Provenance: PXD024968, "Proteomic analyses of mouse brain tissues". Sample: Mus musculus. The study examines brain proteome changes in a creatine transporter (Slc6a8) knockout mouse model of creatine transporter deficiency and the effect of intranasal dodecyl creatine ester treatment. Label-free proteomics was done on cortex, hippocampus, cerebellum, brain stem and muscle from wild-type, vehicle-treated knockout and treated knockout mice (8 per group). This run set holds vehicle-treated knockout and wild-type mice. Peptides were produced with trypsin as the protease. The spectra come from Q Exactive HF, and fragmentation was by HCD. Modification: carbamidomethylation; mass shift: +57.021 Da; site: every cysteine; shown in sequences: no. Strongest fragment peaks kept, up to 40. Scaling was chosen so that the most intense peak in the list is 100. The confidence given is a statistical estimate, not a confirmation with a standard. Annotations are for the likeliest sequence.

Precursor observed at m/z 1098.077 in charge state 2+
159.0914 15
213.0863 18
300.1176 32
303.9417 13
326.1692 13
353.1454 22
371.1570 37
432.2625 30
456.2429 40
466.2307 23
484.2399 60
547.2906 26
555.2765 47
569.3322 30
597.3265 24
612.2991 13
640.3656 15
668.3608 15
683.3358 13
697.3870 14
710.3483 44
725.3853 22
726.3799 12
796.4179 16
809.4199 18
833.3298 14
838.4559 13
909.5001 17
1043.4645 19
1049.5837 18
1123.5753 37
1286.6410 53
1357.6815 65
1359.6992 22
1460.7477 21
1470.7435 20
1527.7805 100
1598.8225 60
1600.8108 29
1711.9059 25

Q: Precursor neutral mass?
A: That works out to 2194.139 Da: (m/z − 1.00728) × 2.

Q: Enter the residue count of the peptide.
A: Peptide length = 20 residues.

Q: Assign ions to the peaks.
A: 432.2625 = y3 +WVK; 547.2906 = y4 +D; 710.3483 = y5 +Y; 809.4199 = y6 +V; 1123.5753 = y9 +SNL; 1286.6410 = y10 +Y; 1357.6815 = y11 +A; 1470.7435 = y12 +L; 1527.7805 = y13 +G; 1598.8225 = y14 +A; 1711.9059 = y15 +L; 326.1692 = b3 +LPD; 484.2399 = b5 +SA; 597.3265 = b6 +L; 668.3608 = b7 +A; 725.3853 = b8 +G; 838.4559 = b9 +L; 909.5001 = b10 +A; 466.2307 = b5-H2O; 456.2429 = a5; 569.3322 = a6; 640.3656 = a7; 697.3870 = a8; 213.0863 = int PD; 300.1176 = int PDS; 371.1570 = int PDSA; 555.2765 = int PDSALA; 159.0914 = W immonium

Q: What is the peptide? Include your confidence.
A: LPDSALAGLAYSNLVYDWVK
P(correct): 99%
Could also be: none close

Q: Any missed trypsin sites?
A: Missed cleavages: none.

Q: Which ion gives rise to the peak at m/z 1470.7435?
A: The ion observed at m/z 1470.7435 is y12. It represents the last 12 residues (LAYSNLVYDWVK), charge 1+.

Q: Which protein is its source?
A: Protein-cysteine N-palmitoyltransferase HHAT-like protein (Hhatl, Q9D1G3), residues 282 to 301.

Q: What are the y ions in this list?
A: y3, y4, y5, y6, y9, y10, y11, y12, y13, y14 and y15.